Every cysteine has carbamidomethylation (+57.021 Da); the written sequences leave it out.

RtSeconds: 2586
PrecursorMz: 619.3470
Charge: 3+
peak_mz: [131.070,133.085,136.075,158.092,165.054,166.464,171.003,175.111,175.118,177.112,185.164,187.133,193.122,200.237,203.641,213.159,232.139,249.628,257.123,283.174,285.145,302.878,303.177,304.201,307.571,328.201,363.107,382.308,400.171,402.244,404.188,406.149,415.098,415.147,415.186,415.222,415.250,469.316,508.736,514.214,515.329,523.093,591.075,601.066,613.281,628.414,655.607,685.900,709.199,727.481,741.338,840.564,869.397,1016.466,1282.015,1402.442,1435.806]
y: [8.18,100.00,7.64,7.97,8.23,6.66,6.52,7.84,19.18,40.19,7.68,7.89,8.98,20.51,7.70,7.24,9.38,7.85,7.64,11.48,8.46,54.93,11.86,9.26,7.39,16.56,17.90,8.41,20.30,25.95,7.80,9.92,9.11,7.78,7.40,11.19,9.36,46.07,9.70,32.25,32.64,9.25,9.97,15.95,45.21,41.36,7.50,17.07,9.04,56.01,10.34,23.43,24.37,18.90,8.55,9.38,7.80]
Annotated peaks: 175.118 (y1) | 232.139 (y2) | 303.177 (y3) | 402.244 (y4) | 515.329 (y5) | 628.414 (y6) | 727.481 (y7) | 840.564 (y8) | 285.145 (b2) | 400.171 (b3) | 514.214 (b4) | 613.281 (b5) | 741.338 (b6) | 869.397 (b7) | 1016.466 (b8) | 158.092 (y1-NH3)
Best match: [Acetyl]-IEDNVQQFLVLLVAGR
Est. probability: 85%
Mods: acetylation on the N-terminus | Elemental formula: C84H138N22O25 | Monoisotopic mass: 1855.0203 Da | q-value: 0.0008 | Protein: Collagen alpha-3(VI) chain (Col6a3, E9PWQ3) | Protein positions: 935-950 | Observed mass: 1855.019 Da | Order not fixed by the main ion series: I1-E2

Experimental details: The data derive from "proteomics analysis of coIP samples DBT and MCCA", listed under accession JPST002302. This sample is of Mus musculus origin. Conditions of this sample: treatment: anti-MCCA antibody pull-down. The peptides come from proteins digested with trypsin. The spectra come from Q Exactive, and fragmentation was by HCD.